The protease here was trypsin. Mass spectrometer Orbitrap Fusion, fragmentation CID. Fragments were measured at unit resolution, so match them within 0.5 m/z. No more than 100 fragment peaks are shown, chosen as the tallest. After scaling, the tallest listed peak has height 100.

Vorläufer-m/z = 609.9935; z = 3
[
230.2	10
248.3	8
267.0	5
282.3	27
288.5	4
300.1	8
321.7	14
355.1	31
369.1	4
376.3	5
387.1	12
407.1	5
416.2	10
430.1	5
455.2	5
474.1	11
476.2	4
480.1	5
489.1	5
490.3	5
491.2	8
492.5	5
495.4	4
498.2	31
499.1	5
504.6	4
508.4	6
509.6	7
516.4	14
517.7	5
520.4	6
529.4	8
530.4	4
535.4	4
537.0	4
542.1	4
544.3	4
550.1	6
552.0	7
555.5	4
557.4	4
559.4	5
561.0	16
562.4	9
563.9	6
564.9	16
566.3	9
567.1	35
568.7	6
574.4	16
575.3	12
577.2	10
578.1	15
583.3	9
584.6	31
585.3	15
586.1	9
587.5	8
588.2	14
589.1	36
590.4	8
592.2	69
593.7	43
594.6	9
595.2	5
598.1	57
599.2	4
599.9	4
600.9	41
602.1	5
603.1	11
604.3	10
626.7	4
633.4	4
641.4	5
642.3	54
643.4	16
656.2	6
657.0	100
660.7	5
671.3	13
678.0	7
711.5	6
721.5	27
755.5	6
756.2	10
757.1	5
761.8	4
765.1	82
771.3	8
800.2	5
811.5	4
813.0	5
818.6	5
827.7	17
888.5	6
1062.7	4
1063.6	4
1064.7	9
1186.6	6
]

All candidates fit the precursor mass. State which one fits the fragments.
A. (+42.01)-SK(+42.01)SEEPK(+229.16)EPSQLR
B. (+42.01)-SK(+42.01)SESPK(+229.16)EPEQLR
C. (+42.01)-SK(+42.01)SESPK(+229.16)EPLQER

Chosen: B ((+42.01)-SK(+42.01)SESPK(+229.16)EPEQLR). Matched b and y fragment ions: 14 for A, 17 for B and 15 for C.

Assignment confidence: high
Annotated peaks:
282.3 → b2-H2O
300.1 → b2
321.7 → y5^2+
387.1 → b3
416.2 → y3
498.2 → b4-H2O
516.4 → b4
529.4 → b7^2+
564.9 → y7^2+
567.1 → y12^3+
593.7 → b8^2+
603.1 → b5
642.3 → y5 or b9^2+
657.0 → y9^2+
721.5 → y10^2+
765.1 → y11^2+
771.3 → y6
827.7 → b12^2+
1186.6 → b8